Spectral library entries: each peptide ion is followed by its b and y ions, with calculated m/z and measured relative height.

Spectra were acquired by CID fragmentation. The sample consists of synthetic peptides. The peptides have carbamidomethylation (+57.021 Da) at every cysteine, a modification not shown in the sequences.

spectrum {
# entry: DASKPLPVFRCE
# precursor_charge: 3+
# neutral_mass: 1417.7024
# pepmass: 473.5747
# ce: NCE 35
mass;height;assignment
148.060;2;y(1)
187.071;12;b(2)
201.603;1;b(4)++
232.600;1;y(3)++
250.129;1;b(5)++
306.671;22;b(6)++
308.091;3;y(2)
355.668;100;y(5)++
402.198;1;b(4)
404.195;44;y(6)++
460.737;1;y(7)++
464.192;9;y(3)
478.266;2;b(9)++
499.251;1;b(5)
509.263;2;y(8)++
573.310;4;y(9)++
611.261;92;y(4)
612.335;66;b(6)
616.826;57;y(10)++
636.332;7;b(11)++
652.345;1;y(11)++
709.388;1;b(7)
710.329;19;y(5)
807.382;6;y(6)
808.456;11;b(8)
920.466;1;y(7)
955.525;1;b(9)
1017.519;1;y(8)
}

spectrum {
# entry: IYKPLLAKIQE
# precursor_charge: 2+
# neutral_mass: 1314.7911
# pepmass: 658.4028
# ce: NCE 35
mass;height;assignment
276.119;2;y(2)
277.155;4;b(2)
308.197;1;b(5)++
389.203;1;y(3)
400.257;1;b(7)++
405.250;4;b(3)
407.755;1;y(7)++
456.282;1;y(8)++
464.305;1;b(8)++
502.302;1;b(4)
517.298;4;y(4)
520.329;40;y(9)++
520.847;40;b(9)++
584.876;15;b(10)++
588.335;8;y(5)
601.861;5;y(10)++
615.386;3;b(5)
701.419;5;y(6)
728.471;5;b(6)
799.508;6;b(7)
814.503;2;y(7)
911.556;100;y(8)
927.603;3;b(8)
1039.651;4;y(9)
1040.687;8;b(9)
1168.745;1;b(10)
1202.714;1;y(10)
}

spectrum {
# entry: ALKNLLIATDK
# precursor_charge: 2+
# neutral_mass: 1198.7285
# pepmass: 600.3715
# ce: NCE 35
mass;height;assignment
185.128;1;b(2)
262.140;5;y(2)
313.223;3;b(3)
327.221;1;b(6)++
330.700;1;y(6)++
363.187;13;y(3)
427.266;13;b(4)
434.225;37;y(4)
444.263;1;y(8)++
508.311;95;y(9)++
527.319;1;b(10)++
540.350;14;b(5)
547.309;23;y(5)
564.853;16;y(10)++
653.434;12;b(6)
660.393;31;y(6)
766.519;25;b(7)
773.477;29;y(7)
837.556;8;b(8)
887.520;100;y(8)
938.603;5;b(9)
1015.615;22;y(9)
1053.630;10;b(10)
1128.699;1;y(10)
}

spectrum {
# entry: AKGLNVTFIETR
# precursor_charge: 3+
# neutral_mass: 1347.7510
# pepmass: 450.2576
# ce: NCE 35
mass;height;assignment
129.084;2;b(3)++
138.587;1;y(2)++
175.119;2;y(1)
185.626;1;b(4)++
200.139;6;b(2)
203.108;1;y(3)++
242.648;1;b(5)++
257.161;1;b(3)
259.650;27;y(4)++
276.167;18;y(2)
292.182;7;b(6)++
342.706;92;b(7)++
370.245;3;b(4)
383.708;28;y(6)++
405.209;76;y(3)
416.240;32;b(8)++
433.243;6;y(7)++
472.782;26;b(9)++
484.288;5;b(5)
490.264;4;y(8)++
518.293;86;y(4)
537.303;12;b(10)++
575.317;3;y(10)++
583.356;33;b(6)
587.827;4;b(11)++
639.364;1;y(11)++
665.362;100;y(5)
684.404;34;b(7)
766.409;11;y(6)
831.472;20;b(8)
865.478;1;y(7)
944.556;1;b(9)
979.521;1;y(8)
1073.599;1;b(10)
}

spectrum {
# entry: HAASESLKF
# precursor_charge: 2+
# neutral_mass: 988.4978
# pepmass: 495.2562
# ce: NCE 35
mass;height;assignment
166.086;9;y(1)
184.090;1;b(4)++
209.103;27;b(2)
247.652;1;y(4)++
248.611;1;b(5)++
280.140;5;b(3)
292.127;1;b(6)++
294.181;21;y(2)
312.174;1;y(5)++
355.690;1;y(6)++
367.172;2;b(4)
391.208;1;y(7)++
407.265;4;y(3)
412.717;15;b(8)++
426.727;1;y(8)++
496.215;1;b(5)
583.247;13;b(6)
623.340;2;y(5)
696.331;100;b(7)
710.372;9;y(6)
781.409;37;y(7)
824.426;14;b(8)
852.446;17;y(8)
}

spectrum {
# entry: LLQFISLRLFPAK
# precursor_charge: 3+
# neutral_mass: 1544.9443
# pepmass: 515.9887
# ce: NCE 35
mass;height;assignment
147.113;1;y(1)
158.105;1;y(3)++
218.150;1;y(2)
227.175;15;b(2)
288.181;1;y(5)++
315.203;1;y(3)
355.234;5;b(3)
366.232;1;y(6)++
422.774;2;y(7)++
462.271;1;y(4)
466.290;13;y(8)++
486.305;4;b(8)++
522.832;3;y(9)++
575.355;1;y(5)
596.366;41;y(10)++
615.386;2;b(5)
616.382;1;b(10)++
660.395;100;y(11)++
700.427;2;b(12)++
702.419;1;b(6)
716.937;14;y(12)++
731.456;1;y(6)
815.503;1;b(7)
844.540;1;y(7)
931.572;1;y(8)
971.604;1;b(8)
1044.656;1;y(9)
1084.688;1;b(9)
1191.725;1;y(10)
1231.756;1;b(10)
}

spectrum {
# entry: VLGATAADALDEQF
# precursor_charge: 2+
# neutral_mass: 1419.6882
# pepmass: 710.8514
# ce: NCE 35
mass;height;assignment
213.160;1;b(2)
270.181;2;b(3)
294.145;11;y(2)
341.218;3;b(4)
423.187;5;y(3)
442.266;9;b(5)
513.303;13;b(6)
538.214;41;y(4)
584.340;30;b(7)
651.298;19;y(5)
699.367;17;b(8)
722.336;7;y(6)
770.404;29;b(9)
837.362;24;y(7)
883.488;100;b(10)
908.400;13;y(8)
979.437;8;y(9)
998.515;32;b(11)
1080.484;6;y(10)
1127.558;21;b(12)
1151.521;1;y(11)
1208.543;1;y(12)
1255.616;20;b(13)
}

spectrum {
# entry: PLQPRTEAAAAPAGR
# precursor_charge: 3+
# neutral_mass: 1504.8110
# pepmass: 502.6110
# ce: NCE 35
mass;height;assignment
175.119;1;y(1)
200.619;8;y(4)++
211.144;10;b(2)
232.140;1;y(2)
236.137;2;y(5)++
271.656;1;y(6)++
296.682;1;b(5)++
303.178;3;y(3)
307.174;1;y(7)++
339.203;17;b(3)
342.693;1;y(8)++
347.206;1;b(6)++
400.230;44;y(4)
407.214;1;y(9)++
411.727;6;b(7)++
436.255;1;b(4)
447.246;9;b(8)++
457.738;1;y(10)++
471.267;16;y(5)
482.764;21;b(9)++
518.283;26;b(10)++
535.789;1;y(11)++
542.305;14;y(6)
553.801;29;b(11)++
584.315;47;y(12)++
592.357;1;b(5)
602.328;1;b(12)++
613.342;6;y(7)
637.846;1;b(13)++
648.344;100;y(13)++
666.357;1;b(14)++
684.379;4;y(8)
693.404;1;b(6)
704.886;22;y(14)++
813.421;1;y(9)
822.447;2;b(7)
893.484;2;b(8)
914.469;1;y(10)
964.521;3;b(9)
1035.558;2;b(10)
1106.595;2;b(11)
}

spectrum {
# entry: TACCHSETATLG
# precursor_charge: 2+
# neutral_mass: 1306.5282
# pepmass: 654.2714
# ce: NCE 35
mass;height;assignment
189.123;2;y(2)
290.171;7;y(3)
333.123;1;b(3)
359.126;5;b(6)++
361.208;2;y(4)
408.198;1;y(8)++
423.647;1;b(7)++
462.256;3;y(5)
474.171;1;b(8)++
488.214;5;y(9)++
493.153;1;b(4)
509.689;5;b(9)++
560.213;57;b(10)++
568.229;9;y(10)++
591.298;5;y(6)
616.755;100;b(11)++
630.212;3;b(5)
678.330;1;y(7)
717.244;1;b(6)
815.389;1;y(8)
846.287;12;b(7)
947.335;9;b(8)
975.420;2;y(9)
1018.372;29;b(9)
1119.419;27;b(10)
1135.451;1;y(10)
}

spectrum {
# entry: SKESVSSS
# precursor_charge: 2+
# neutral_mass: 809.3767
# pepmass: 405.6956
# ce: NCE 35
mass;height;assignment
193.082;28;y(2)
216.134;37;b(2)
266.142;1;b(5)++
280.114;48;y(3)
309.658;5;b(6)++
345.177;9;b(3)
353.174;11;b(7)++
362.180;4;y(7)++
379.182;22;y(4)
432.209;17;b(4)
466.214;8;y(5)
531.277;100;b(5)
595.257;49;y(6)
618.309;52;b(6)
705.341;44;b(7)
723.352;2;y(7)
}

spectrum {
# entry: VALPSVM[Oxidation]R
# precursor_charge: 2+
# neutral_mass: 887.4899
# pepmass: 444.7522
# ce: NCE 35
mass;height;assignment
171.113;15;b(2)
175.119;2;y(1)
254.631;1;y(4)++
284.197;31;b(3)
303.157;18;y(5)++
322.154;1;y(2)
359.699;59;y(6)++
381.250;1;b(4)
395.218;3;y(7)++
421.223;1;y(3)
468.282;1;b(5)
508.255;2;y(4)
567.350;1;b(6)
605.308;100;y(5)
714.385;1;b(7)
718.392;13;y(6)
789.429;2;y(7)
}